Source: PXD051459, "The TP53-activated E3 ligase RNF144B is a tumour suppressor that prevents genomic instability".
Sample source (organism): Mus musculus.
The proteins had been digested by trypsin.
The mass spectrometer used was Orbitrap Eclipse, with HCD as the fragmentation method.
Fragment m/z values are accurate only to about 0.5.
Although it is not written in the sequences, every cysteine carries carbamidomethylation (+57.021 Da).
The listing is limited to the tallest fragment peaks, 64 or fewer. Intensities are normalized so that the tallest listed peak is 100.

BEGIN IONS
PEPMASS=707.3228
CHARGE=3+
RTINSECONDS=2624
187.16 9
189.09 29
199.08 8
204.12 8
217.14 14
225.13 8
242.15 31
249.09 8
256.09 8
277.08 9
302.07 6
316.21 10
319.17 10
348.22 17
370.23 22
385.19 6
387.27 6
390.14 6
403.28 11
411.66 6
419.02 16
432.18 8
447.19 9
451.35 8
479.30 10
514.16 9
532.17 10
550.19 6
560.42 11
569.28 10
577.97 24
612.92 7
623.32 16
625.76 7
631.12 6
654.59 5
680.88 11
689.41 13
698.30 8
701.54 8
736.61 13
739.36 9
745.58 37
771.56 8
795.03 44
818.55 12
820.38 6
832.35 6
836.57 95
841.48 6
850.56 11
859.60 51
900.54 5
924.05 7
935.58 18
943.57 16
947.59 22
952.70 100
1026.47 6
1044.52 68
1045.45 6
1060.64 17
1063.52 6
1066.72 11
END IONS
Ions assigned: y5 560.42, y6 +E 689.41, y7 +E 818.55, y8 +E 947.59, y11²⁺ +GKI 623.32, y12²⁺ +D 680.88, y13²⁺ +E 745.58, y14²⁺ +V 795.03, y15²⁺ +E 859.60, y16²⁺ +E 924.05, y17²⁺ +G 952.70, b2 +DT 217.14, b4 +GE 403.28, b5 +E 532.17, y13-H2O²⁺ 736.61, y15-H2O²⁺ 850.56, y17-H2O²⁺ 943.57, b2-H2O 199.08, b4-H2O 385.19, y9 or b10 1060.64, parent-H2O³⁺ 701.54
Matches:
* DTGEEVEDGKIEEEGLNEK, probability 0.99
Mass error: +1.2 ppm
Matched intensity: 43%
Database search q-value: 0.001
Protein: High mobility group nucleosome-binding domain-containing protein 5 (Hmgn5, Q9JL35)
Protein's organism: Mus musculus
Observed mass: 2118.947 Da
Order taken from the database: D1-T2, G9-I11, G15-K19